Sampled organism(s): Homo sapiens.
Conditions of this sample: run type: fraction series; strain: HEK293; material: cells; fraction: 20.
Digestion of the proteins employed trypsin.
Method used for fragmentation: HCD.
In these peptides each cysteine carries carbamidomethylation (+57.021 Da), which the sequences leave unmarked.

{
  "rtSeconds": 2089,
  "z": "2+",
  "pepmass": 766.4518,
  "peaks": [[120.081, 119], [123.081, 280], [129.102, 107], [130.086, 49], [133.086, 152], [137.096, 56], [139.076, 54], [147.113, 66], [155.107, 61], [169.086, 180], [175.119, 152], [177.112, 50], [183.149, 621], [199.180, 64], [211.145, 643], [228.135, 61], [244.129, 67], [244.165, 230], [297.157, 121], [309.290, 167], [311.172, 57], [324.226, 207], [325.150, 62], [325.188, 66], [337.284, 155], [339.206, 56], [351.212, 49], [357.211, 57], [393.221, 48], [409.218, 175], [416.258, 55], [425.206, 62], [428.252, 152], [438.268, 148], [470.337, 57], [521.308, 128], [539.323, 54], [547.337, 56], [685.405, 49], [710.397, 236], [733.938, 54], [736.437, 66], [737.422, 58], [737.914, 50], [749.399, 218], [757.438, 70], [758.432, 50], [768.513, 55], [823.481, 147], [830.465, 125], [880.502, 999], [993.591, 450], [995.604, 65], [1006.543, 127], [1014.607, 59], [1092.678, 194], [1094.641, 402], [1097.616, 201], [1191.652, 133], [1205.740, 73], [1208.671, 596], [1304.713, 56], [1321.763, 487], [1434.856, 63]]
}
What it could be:
1) PLLNTLGLFFQIR (99%)
Modified residues: none
Formula: C74H118N18O17
Monoisotopic mass: 1530.8922 Da
Precursor error: -2.1 ppm
Matched intensity: 58%
Bond coverage: 10 of 12
From protein: Geranylgeranyl pyrophosphate synthase (GGPS1, O95749)
Explained peaks:
175.119  y1
416.258  y3
710.397  y5
823.481  y6
880.502  y7
993.591  y8
1094.641  y9
1208.671  y10
1321.763  y11
1434.856  y12
211.145  b2
324.226  b3
438.268  b4
539.323  b5
1191.652  y10-NH3
1304.713  y11-NH3
521.308  b5-H2O
183.149  a2
757.438  precursor-H2O 2+
228.135  int(LN)
120.081  immonium F